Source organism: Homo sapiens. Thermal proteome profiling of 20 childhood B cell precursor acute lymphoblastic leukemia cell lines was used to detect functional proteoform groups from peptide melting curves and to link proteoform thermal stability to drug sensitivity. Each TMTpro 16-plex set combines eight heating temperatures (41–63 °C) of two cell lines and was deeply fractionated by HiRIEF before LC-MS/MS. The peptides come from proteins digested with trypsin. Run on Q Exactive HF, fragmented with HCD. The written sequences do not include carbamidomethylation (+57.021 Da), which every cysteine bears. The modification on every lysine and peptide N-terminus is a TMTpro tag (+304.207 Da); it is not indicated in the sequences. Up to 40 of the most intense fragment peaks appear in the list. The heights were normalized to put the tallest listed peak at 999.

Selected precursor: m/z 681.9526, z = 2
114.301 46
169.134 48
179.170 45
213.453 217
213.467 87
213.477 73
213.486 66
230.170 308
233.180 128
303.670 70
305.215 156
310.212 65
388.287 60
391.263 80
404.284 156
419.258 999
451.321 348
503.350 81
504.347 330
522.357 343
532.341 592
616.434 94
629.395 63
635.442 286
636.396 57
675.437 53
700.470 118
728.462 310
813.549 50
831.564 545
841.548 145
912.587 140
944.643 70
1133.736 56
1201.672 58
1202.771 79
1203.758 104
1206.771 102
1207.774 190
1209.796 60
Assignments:
305.215,cleaved tag
310.212,int. LPV
391.263,a1
419.258,b1
451.321,y1
504.347,a2
522.357,y2
532.341,b2
629.395,b3
635.442,y3
700.470,a4
728.462,b4
813.549,a5
831.564,y5
841.548,b5
912.587,b6
944.643,y6
Proposed peptides:
1. NLPVLAK (confident, 99%)
Mods: only the fixed ones
Elemental formula: C51[13C]14H113N11[15N]4O15
Calculated monoisotopic mass: 1361.8892 Da
Precursor error: +1.1 ppm
Intensity explained: 67%
Protein's organism: Homo sapiens
Precursor neutral mass: 1361.891 Da
Termini: one end was not made by the enzyme
Order not shown by the fragments: none